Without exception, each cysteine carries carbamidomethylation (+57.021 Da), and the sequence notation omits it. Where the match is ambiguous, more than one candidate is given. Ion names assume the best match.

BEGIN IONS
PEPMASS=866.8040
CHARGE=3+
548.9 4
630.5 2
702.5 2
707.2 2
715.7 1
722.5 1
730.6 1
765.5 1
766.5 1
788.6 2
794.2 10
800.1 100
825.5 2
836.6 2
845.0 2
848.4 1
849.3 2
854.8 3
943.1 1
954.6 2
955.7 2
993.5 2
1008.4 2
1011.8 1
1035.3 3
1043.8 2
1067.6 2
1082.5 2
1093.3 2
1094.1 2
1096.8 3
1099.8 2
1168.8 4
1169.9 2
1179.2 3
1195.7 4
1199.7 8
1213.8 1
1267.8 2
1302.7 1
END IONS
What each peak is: 794.2 [y15^2], 1195.7 [b11], 1168.8 [y11], 1179.2 [b22^2], 1035.3 [y19^2], 954.6 [y9], 1099.8 [y20^2], 993.5 [b9-H2O], 1169.9 [y11 iso1], 955.7 [y9 iso1], 1267.8 [y12]
First choice: ATDIEK(+8)TDEAIK(+8)VTLENGAVLESK(+8) (confidence 99%)
Modifications: a heavy SILAC label on K6, a heavy SILAC label on K12 and a heavy SILAC label on K24 | Chemical formula: C92[13C]18H188N22[15N]6O42 | Calculated mass: 2597.3862 Da | Error: +1.5 ppm | Explained intensity: 19% | Bond coverage: 8 of 23 | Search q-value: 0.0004 | Taxon: Staphylococcus aureus | Neutral mass: 2597.390 Da | Stretches of unproven order: A1-I4, K6-E9, A10-I11, T14-L15, E16-E22, S23-K24

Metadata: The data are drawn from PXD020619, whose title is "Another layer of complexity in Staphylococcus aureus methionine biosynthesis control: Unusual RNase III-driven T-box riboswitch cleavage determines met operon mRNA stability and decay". Origin (species): Staphylococcus aureus subsp. aureus str. Newman. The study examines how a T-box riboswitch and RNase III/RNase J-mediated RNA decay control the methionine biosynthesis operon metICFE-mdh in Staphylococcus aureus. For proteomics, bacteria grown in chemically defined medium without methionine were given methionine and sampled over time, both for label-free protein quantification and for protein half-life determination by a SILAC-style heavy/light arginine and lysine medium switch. Conditions of this sample: strain: Newman; material: cells; medium: chemically defined medium without methionine; treatment: methionine addition after methionine deprivation; dose: 10 mM methionine. The digest was prepared with trypsin. The fragment scans are low resolution (about ±0.5 m/z).